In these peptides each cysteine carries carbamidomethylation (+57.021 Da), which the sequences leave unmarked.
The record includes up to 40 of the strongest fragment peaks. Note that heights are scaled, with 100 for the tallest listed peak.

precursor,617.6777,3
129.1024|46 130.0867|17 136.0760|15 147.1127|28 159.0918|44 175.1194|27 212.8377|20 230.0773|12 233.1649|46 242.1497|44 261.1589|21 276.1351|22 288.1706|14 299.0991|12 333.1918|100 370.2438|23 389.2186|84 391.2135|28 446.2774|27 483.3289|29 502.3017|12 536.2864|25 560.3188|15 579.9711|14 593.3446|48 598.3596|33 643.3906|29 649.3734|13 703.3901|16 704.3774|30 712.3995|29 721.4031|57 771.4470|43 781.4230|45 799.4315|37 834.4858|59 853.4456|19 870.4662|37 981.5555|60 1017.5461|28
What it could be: {"KAGLIDNSAFLQFIWK": "high, 99%"}
Mods: none
Calculated mass: 1850.0091 Da
Precursor mass error: +1.2 ppm
Intensity explained: 81%
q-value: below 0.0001
Ions assigned: 129.10: y1-H2O+; 130.09: y1-NH3+; 147.11: y1+; 159.09: immonium W; 230.08: internal DN; 233.16: b5-H2O++; 242.15: internal LQ; 261.16: internal FL; 276.14: internal QF; 333.19: y2+; 370.24: b4+; 389.22: internal FLQ; 391.21: b8-H2O++; 446.28: y3+; 483.33: b5+; 502.30: internal LQFI; 536.29: internal FLQF; 593.34: y4+; 598.36: b6+; 704.38: y5-NH3+; 712.40: b7+; 721.40: y5+; 781.42: b8-H2O+; 799.43: b8+; 834.49: y6+; 853.45: b9-NH3+; 870.47: b9+; 981.56: y7+

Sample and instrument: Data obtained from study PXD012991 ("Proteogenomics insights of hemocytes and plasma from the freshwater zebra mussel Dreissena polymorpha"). The material is from Dreissena polymorpha. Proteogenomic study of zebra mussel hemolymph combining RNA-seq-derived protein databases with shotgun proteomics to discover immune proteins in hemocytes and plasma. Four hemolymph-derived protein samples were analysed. Cleaved with trypsin. Measurements were performed with Q Exactive as the instrument.